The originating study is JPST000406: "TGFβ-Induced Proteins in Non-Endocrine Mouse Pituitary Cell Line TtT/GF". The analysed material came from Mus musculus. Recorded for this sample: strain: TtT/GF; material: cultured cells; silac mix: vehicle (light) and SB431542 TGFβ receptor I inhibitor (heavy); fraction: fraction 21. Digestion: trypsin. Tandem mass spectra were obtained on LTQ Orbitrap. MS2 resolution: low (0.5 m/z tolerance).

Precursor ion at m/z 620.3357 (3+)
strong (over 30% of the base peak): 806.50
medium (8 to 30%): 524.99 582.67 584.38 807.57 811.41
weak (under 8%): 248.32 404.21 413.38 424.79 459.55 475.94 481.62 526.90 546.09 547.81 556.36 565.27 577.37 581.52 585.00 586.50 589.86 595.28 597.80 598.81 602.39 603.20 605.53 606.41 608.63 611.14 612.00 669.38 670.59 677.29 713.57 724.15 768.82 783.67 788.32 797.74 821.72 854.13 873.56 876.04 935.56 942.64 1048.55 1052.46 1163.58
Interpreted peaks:
| m/z | ion |
|---|---|
| 611.14 | b6+ |
| 1052.46 | b11+ |
| 806.50 | b16++ |
| 677.29 | y6-NH3+ |
| 612.00 | b6+ M+1 |
Top hit: HSEASVLTVAGLADLFTK [85%]; alternatively something unlisted [15%]
Molecular formula: C83H135N21O27 | Theoretical neutral mass: 1857.9836 Da | Matched intensity: 41% | Protein match: E3 ubiquitin-protein ligase SHPRH (Shprh, Q7TPQ3) | Organism: Mus musculus | Measured neutral mass: 1857.985 Da | Order taken from the database: H1-V6, L7-G11, L12-F16, T17-K18